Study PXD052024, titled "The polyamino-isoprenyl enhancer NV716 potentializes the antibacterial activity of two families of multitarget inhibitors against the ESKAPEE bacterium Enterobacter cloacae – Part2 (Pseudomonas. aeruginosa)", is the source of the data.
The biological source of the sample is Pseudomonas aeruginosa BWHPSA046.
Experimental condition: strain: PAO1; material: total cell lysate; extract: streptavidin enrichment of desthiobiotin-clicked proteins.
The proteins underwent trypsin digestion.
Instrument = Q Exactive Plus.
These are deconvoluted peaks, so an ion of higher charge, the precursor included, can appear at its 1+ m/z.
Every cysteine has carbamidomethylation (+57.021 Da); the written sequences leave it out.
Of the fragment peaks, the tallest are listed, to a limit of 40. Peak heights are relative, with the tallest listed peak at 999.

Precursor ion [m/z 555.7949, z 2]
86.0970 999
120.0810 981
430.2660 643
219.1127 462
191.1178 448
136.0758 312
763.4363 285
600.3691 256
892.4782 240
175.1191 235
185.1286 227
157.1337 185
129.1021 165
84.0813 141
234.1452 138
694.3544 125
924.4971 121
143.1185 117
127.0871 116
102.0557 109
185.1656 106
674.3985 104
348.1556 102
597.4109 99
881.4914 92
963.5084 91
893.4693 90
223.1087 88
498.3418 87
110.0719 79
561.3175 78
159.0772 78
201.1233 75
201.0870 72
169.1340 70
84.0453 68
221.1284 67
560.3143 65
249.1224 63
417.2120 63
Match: FAEYGLPVSK
Chance of being right: 99%
Modified residues: none; Theoretical neutral mass: 1109.5757 Da; Explained intensity: 69%; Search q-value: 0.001; From protein: Succinate--CoA ligase [ADP-forming] subunit beta (sucC, P53593); Location: 12-21; Stretches of unproven order: G5-L6, P7-V8, S9-K10
Annotated peaks:
86.0970,L/I immonium
120.0810,F immonium
430.2660,y4
219.1127,b2
191.1178,a2
136.0758,Y immonium
763.4363,y7
600.3691,y6
892.4782,y8
129.1021,y1-18
84.0813,K-17 immonium
234.1452,y2
102.0557,E immonium
348.1556,b3
963.5084,y9
201.0870,internal AE
84.0453,E-18 immonium